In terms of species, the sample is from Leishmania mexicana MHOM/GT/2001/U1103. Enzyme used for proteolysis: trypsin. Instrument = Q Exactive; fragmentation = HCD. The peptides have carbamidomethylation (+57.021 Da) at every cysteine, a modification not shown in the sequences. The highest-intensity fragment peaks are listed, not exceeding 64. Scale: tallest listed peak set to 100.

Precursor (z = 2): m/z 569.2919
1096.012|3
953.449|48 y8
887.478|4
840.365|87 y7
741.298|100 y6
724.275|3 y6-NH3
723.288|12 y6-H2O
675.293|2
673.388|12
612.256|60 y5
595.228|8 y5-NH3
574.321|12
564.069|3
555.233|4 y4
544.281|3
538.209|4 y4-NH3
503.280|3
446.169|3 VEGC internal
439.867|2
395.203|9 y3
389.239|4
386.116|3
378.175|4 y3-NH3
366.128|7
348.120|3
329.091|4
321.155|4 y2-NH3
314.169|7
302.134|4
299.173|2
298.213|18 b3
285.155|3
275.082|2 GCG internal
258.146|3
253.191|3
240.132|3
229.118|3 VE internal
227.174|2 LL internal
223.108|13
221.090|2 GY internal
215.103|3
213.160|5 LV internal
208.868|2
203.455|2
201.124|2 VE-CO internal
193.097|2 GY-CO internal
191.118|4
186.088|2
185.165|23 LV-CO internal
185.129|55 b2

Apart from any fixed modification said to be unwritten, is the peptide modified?
No modification to report.

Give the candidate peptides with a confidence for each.
ALLVEGCGYR (confidence 0.99)

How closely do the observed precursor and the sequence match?
A theoretical m/z of 569.2897 puts the error at +3.9 ppm.

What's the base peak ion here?
m/z 741.298 is labelled y6, which refers to the last 6 residues (EGCGYR), charge 1+.

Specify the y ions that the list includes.
y3, y4, y5, y6, y7 and y8.

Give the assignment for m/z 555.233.
The ion observed at m/z 555.233 is y4. It represents the last 4 residues (CGYR), charge 1+.